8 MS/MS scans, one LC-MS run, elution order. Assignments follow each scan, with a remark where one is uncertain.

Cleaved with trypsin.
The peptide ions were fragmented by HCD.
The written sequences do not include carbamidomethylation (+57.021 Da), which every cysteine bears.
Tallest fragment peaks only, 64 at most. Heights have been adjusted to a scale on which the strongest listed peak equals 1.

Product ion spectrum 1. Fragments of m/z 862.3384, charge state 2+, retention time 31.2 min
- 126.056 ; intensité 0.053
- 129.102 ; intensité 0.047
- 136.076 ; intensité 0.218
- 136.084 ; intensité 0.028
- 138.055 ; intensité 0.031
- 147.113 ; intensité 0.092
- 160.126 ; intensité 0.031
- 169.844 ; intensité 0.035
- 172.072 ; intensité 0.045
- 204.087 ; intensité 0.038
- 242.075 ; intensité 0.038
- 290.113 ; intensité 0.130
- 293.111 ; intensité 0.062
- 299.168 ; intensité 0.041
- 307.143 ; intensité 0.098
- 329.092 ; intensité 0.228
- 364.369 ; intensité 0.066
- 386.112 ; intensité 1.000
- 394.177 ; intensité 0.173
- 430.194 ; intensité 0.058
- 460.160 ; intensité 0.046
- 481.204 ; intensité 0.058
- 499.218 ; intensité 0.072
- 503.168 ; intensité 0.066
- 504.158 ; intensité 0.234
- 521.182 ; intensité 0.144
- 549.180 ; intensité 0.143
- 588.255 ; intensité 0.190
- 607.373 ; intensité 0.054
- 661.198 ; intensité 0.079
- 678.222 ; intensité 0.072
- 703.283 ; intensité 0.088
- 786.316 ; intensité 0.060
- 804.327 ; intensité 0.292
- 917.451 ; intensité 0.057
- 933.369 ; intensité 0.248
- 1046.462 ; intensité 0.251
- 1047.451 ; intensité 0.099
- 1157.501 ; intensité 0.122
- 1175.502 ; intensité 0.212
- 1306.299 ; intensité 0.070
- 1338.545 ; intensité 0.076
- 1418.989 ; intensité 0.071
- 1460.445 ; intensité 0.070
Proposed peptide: CAN[Ammonia-loss]GYELETDGHSCK
Chance of being right: 75%
Other candidates: other [25%]
Matched peaks: y1-H2O 129.102, Imm-Y 136.076, y1 147.113, y2-NH3 290.113, int(YE) 293.111, y2 307.143, b3 329.092, b4 386.112, y3 394.177, a5 521.182, b5 549.180, y5 588.255, b6-NH3 661.198, b6 678.222, y6 703.283, y7-H2O 786.316, y7 804.327, y8 933.369, y9 1046.462, y10-H2O 1157.501, y10 1175.502, y11 1338.545

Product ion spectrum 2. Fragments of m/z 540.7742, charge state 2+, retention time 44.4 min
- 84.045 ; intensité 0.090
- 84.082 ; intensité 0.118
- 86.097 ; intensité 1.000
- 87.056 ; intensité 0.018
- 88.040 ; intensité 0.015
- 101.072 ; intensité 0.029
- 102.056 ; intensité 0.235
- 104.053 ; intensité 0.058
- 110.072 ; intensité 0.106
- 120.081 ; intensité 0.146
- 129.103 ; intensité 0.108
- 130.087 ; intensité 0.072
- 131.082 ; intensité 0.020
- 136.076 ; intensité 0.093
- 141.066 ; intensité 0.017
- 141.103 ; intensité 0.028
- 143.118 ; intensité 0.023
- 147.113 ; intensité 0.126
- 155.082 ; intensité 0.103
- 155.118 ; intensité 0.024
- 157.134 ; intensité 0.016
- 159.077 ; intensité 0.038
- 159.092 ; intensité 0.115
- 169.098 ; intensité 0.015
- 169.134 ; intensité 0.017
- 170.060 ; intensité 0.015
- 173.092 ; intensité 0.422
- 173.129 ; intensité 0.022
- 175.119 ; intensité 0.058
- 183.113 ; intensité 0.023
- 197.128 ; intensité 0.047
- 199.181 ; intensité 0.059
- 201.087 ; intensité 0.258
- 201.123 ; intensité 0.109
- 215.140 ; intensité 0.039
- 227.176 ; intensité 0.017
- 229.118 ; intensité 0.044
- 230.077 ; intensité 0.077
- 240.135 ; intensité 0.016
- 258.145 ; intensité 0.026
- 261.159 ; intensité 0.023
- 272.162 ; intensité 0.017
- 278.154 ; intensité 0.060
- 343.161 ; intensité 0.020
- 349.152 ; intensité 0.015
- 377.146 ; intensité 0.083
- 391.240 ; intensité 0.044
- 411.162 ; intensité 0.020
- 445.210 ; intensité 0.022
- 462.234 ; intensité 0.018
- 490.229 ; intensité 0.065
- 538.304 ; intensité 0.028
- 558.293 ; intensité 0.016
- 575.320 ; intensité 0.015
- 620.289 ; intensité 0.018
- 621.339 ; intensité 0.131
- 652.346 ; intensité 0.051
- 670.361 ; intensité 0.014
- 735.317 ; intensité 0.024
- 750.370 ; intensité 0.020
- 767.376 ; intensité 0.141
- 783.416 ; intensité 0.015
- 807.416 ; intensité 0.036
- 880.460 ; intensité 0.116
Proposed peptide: AELN[Deamidated]NFLMK
Chance of being right: 95%
Molecular formula: C48H77N11O15S
Backbone bonds with an ion: 7 of 8
Matched peaks: Imm-E-H2O 84.045, Imm-K-NH3 84.082, Imm-L/I 86.097, Imm-N 87.056, Imm-E 102.056, Imm-M 104.053, Imm-F 120.081, y1-H2O 129.103, y1-NH3 130.087, y1 147.113, a2 173.092, b2 201.087, int(LN[Deamidated]-CO) 201.123, int(LN[Deamidated]) 229.118, int(N[Deamidated]N) 230.077, int(FL) 261.159, y2 278.154, int(LN[Deamidated]N) 343.161, int(N[Deamidated]NF) 377.146, y3 391.240, int(LN[Deamidated]NF) 490.229, y4 538.304, y5 652.346, y6 767.376, y7 880.460

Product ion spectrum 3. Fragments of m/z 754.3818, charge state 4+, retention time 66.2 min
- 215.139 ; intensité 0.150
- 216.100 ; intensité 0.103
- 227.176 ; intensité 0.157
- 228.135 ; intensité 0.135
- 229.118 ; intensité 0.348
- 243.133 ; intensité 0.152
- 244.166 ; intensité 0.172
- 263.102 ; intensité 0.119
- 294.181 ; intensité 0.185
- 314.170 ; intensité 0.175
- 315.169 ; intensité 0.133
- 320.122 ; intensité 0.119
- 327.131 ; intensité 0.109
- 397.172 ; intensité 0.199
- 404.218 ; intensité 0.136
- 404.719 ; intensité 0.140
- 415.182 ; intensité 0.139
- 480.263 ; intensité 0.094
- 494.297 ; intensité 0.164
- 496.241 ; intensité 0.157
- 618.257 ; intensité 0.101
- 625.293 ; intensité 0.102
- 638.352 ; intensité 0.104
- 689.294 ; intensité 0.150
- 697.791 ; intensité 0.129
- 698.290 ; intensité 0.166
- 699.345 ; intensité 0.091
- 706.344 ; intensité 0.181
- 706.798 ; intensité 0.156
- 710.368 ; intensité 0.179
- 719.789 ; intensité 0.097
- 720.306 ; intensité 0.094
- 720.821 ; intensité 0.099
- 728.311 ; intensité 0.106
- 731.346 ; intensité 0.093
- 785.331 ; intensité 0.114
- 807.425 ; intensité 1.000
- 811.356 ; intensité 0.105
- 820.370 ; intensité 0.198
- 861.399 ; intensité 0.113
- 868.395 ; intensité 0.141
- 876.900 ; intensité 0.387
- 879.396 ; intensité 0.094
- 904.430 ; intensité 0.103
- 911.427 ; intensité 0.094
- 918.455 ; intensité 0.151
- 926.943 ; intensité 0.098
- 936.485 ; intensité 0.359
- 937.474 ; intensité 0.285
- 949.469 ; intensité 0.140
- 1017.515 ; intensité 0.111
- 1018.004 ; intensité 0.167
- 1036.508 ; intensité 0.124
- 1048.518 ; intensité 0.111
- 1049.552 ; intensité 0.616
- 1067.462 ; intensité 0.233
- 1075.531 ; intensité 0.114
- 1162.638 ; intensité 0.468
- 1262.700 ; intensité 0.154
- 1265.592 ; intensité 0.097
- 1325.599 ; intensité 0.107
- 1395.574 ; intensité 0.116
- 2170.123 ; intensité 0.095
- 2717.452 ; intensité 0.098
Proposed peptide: ALEAGMHGDNASGNSLNLVIIEPSETVFK with an M+1 precursor
Chance of being right: 90%
Molecular formula: C130H209N35O45S
Backbone bonds with an ion: 11 of 28
Matched peaks: int(LE-CO) 215.139, int(ASG) 216.100, int(II) 227.176, int(LN) 228.135, int(LE) 243.133, y2 294.181, b3 314.170, int(NSL) 315.169, y7 2+ 404.218, y7 2+ isotope 404.719, int(PSET) 415.182, y4 494.297, b15-H2O 2+ 697.791, b15-NH3 2+ 698.290, b15 2+ 706.798, y6 710.368, y7 807.425, b17-H2O 2+ 811.356, b17 2+ 820.370, b18-NH3 2+ 868.395, b18 2+ 876.900, y8-H2O 918.455, y9 1049.552, b11 1067.462, y10 1162.638, b15-NH3 1395.574

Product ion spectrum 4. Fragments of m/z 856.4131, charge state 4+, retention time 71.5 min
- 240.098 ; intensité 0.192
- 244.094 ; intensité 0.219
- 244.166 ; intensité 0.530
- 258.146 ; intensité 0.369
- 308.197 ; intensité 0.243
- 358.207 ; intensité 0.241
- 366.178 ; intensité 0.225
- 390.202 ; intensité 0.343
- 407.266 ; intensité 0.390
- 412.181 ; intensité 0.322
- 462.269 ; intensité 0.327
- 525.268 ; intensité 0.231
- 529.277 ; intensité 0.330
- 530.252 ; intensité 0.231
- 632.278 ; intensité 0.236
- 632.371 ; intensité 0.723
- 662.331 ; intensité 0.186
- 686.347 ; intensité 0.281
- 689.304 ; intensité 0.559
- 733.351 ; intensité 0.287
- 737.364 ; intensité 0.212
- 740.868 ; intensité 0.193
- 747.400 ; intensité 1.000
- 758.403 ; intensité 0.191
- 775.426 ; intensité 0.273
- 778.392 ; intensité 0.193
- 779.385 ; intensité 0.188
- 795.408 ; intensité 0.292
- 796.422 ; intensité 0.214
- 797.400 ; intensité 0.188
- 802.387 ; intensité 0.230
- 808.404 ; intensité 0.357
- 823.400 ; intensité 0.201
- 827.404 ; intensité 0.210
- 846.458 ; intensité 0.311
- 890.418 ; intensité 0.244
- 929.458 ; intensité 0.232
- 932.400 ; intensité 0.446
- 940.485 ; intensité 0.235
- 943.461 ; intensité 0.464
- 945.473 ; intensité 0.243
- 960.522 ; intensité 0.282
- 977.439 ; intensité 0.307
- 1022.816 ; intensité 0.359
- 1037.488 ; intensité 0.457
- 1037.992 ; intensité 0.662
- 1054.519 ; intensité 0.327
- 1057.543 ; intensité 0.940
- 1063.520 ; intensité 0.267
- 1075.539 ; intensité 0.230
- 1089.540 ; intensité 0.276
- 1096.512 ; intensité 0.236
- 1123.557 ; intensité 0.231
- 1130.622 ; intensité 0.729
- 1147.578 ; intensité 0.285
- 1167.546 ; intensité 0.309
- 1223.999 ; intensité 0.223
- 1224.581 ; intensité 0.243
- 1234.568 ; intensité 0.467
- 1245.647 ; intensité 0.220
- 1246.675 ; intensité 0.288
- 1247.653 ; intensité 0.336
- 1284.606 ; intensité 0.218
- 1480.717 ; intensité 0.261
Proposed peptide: SGIFPTGYPNAELPPLVSTNSFAQDQGNCNPK with an M+2 precursor
Chance of being right: 90%
Molecular formula: C150H226N40O50S
Backbone bonds with an ion: 9 of 31
Matched peaks: y2 244.166, b3 258.146, y3 358.207, y5 632.278, y6 689.304, a8 795.408, b8 823.400, y8 932.400, y19 2+ 1037.488, y19 2+ isotope 1037.992, b12 1234.568

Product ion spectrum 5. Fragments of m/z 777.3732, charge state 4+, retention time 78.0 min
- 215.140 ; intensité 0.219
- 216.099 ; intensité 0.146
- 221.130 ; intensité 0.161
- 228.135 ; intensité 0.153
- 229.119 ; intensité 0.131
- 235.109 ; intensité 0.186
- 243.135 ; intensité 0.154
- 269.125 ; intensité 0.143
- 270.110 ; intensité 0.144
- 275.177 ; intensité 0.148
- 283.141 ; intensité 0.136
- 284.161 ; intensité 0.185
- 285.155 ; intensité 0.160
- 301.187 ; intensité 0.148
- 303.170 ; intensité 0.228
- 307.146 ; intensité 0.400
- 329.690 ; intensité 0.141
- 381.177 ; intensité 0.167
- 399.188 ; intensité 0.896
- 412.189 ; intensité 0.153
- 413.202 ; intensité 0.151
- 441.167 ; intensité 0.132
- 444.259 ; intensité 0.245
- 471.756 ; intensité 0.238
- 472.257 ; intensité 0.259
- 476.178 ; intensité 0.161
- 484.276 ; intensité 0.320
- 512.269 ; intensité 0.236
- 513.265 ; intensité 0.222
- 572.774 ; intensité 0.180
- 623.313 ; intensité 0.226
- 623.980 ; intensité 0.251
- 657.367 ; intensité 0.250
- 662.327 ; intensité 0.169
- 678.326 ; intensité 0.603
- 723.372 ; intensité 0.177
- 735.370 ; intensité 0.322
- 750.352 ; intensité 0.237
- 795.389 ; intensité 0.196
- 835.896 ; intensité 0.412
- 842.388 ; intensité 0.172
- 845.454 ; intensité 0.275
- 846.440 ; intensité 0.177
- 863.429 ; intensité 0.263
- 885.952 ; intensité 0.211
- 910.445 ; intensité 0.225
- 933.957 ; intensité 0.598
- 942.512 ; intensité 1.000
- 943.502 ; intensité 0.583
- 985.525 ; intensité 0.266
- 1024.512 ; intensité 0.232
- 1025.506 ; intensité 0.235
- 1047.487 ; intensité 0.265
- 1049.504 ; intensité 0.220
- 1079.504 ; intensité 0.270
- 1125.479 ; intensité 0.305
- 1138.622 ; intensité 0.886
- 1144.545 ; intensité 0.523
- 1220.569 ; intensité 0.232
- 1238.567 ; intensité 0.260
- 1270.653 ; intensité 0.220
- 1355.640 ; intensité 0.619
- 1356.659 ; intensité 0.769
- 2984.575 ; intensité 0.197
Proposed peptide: SFDGSCPIGGFLPVSDIPNPHDVELFCK with an M+2 precursor
Chance of being right: 90%
Molecular formula: C139H206N34O43S2
Backbone bonds with an ion: 9 of 27
Matched peaks: int(IGG) 228.135, b2 235.109, int(PVS) 284.161, y2 307.146, int(PVSD) 399.188, int(SDIP) 413.202, int(PIGGF) 472.257, b5-H2O 476.178, int(PVSDI) 512.269, y9 2+ 572.774, y11 2+ 678.326, y14 2+ 835.896, y7 910.445, y16 2+ 933.957, y8 1047.487, b11 1125.479, y9 1144.545, b12 1238.567, y11 1355.640

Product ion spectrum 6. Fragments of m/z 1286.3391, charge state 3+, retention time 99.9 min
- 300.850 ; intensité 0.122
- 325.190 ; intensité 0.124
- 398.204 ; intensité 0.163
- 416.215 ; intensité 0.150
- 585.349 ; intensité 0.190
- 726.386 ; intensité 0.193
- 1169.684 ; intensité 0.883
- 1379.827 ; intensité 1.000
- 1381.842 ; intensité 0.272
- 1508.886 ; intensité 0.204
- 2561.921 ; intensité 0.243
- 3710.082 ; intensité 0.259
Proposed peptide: LSNTINTLLM[Oxidation]DLGLDDEEGTNAEPIPVQNVTASILK with an M+2 precursor
Chance of being right: 55%
Other candidates: other [45%]
Matched peaks: int(PVQ) 325.190, b4-H2O 398.204, b4 416.215, y11 2+ 585.349, b7-H2O 726.386, y11 1169.684, y13 1379.827

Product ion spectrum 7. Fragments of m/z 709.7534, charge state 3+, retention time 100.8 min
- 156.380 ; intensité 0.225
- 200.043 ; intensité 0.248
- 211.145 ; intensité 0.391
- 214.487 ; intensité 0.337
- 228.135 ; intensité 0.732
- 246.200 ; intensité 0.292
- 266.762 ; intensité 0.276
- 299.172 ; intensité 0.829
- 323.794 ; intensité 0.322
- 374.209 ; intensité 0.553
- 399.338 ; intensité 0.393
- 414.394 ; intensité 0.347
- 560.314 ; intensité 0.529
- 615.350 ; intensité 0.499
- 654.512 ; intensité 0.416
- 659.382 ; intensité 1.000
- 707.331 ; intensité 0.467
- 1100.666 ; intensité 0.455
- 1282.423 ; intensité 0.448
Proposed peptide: LNALPLYIQISQIVGGIASR with an M+1 precursor
Chance of being right: 60%
Other candidates: other [40%]
Matched peaks: b2 228.135, b3 299.172, int(PLY) 374.209, y6 560.314, int(PLYIQ) 615.350, y7 659.382

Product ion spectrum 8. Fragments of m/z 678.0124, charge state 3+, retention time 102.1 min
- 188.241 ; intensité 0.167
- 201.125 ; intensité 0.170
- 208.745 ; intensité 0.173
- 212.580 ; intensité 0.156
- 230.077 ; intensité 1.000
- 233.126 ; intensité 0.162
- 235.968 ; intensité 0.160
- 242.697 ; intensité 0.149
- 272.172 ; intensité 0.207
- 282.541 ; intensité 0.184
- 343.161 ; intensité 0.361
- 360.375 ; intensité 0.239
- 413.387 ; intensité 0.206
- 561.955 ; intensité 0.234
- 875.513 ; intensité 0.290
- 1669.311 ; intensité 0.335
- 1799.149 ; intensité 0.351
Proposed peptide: unidentified